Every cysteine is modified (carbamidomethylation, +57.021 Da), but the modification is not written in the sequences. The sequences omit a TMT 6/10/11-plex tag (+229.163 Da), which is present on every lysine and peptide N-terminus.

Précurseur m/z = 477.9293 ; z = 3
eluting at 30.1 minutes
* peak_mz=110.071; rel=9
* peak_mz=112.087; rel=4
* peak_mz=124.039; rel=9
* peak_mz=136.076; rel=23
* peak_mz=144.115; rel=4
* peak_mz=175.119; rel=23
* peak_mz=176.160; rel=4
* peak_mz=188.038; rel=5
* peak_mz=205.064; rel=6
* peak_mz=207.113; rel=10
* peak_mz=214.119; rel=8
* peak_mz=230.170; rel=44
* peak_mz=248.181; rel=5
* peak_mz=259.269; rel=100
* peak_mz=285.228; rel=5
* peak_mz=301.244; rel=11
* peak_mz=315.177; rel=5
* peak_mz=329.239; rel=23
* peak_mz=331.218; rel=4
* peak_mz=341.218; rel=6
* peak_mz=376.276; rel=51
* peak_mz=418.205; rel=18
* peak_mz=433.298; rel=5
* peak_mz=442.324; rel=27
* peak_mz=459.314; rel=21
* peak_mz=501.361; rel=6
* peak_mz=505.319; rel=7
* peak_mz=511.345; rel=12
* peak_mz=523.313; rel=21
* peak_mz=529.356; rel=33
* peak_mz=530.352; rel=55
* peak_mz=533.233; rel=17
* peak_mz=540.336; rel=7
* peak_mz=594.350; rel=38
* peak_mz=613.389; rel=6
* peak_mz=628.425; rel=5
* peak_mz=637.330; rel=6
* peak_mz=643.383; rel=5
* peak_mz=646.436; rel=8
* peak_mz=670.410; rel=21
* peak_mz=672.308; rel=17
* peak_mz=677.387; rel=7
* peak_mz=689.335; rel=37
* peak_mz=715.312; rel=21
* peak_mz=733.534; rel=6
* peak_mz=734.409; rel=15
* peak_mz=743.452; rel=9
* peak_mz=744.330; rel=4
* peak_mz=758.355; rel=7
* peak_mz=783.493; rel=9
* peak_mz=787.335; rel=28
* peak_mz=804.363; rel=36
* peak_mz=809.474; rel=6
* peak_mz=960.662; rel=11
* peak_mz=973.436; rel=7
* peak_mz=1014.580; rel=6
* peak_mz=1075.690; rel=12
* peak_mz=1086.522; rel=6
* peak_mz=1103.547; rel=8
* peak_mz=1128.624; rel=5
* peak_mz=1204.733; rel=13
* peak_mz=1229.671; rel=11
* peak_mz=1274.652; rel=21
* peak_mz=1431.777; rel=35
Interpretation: VLSVDRDNER
Estimated probability: 99%
PTMs: only the fixed ones
Formula: C56[13C]4H103N18[15N]O21
Intensity explained: 41%
Bond coverage: 9 of 9
Identified fragments:
112.087: imm(R-NH3)
175.119: y(1)
230.170: whole tag
301.244: a(1)
329.239: b(1)
418.205: y(3)
442.324: b(2)
501.361: a(3)
511.345: b(3)-H2O
529.356: b(3)
533.233: y(4)
628.425: b(4)
672.308: y(5)-NH3
689.335: y(5)
743.452: b(5)
787.335: y(6)-NH3
804.363: y(6)
973.436: y(8)-NH3
1014.580: b(7)
1086.522: y(9)-NH3
1103.547: y(9)
1128.624: b(8)
1431.777: parent

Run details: Material from Bacillus subtilis PY79 was analysed. Experimental condition: strain: PY79; material: mature spores; extract: high pH reversed-phase peptide fraction; fraction: 2. Protease used: trypsin. Instrument = Orbitrap Fusion.